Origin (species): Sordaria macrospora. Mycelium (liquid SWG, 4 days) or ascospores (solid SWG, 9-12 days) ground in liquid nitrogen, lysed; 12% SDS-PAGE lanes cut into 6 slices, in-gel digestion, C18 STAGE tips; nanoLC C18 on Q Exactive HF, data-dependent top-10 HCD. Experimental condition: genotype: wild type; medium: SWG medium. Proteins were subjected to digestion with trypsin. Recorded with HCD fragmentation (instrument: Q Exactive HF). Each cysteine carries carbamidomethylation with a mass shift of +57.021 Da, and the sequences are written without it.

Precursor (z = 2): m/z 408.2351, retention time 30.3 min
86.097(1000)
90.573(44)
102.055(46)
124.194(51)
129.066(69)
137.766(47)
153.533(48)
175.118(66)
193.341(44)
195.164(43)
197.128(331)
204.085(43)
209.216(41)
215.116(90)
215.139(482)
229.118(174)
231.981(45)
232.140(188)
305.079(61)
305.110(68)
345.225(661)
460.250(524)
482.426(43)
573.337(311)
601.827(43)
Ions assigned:
* 175.118 = y1
* 232.140 = y2
* 345.225 = y3
* 460.250 = y4
* 573.337 = y5
* 215.116 = y2-NH3
* 102.055 = a1
* 215.139 = a2
* 229.118 = int(ID)
* 86.097 = Imm-L/I
ID: EIIDLGR (99%)
Molecular formula: C35H62N10O12
Share of listed intensity explained: 78%
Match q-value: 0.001
Measured neutral mass: 814.456 Da
Residues the ladder does not order: E1-I2